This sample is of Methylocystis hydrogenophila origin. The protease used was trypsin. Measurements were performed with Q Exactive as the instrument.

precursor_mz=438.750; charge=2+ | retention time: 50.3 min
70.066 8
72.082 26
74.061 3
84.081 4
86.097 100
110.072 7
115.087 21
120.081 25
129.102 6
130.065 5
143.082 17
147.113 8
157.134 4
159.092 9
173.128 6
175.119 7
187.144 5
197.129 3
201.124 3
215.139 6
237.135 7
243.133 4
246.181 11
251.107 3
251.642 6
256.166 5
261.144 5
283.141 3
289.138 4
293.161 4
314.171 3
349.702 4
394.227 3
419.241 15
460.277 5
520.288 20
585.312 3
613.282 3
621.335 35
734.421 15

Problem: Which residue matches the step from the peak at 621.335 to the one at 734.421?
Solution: The difference is 113.086, which corresponds to leucine or isoleucine (L/I), residue mass 113.084.

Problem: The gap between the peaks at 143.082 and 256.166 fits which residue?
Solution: The spacing comes out at 113.084. That corresponds to leucine or isoleucine (L/I), residue mass 113.084.

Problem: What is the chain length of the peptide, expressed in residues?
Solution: Residue count: 8.

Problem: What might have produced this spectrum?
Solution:
1) AALTTPFR 0.99

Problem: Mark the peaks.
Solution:
175.12 → y1
419.24 → y3
520.29 → y4
621.34 → y5
734.42 → y6
143.08 → b2
256.17 → b3
251.64 → y4-H2O^2
394.23 → y7-H2O^2
115.09 → a2
187.14 → internal LT-CO
197.13 → internal LT-H2O
215.14 → internal LT
70.07 → imm(P)
74.06 → imm(T)
86.10 → imm(L/I)
120.08 → imm(F)

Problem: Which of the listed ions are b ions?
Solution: b2 and b3.

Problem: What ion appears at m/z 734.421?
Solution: Peak at m/z 734.421, assigned y6: the last 6 residues (LTTPFR), charge 1+.

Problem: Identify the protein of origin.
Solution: Molybdopterin adenylyltransferase (F7D13_00275, A0ABX6EFD9, Methylocystis rosea), residues 38 to 45; it is shared, with other genes numbering 1.

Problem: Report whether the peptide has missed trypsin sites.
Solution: It has none.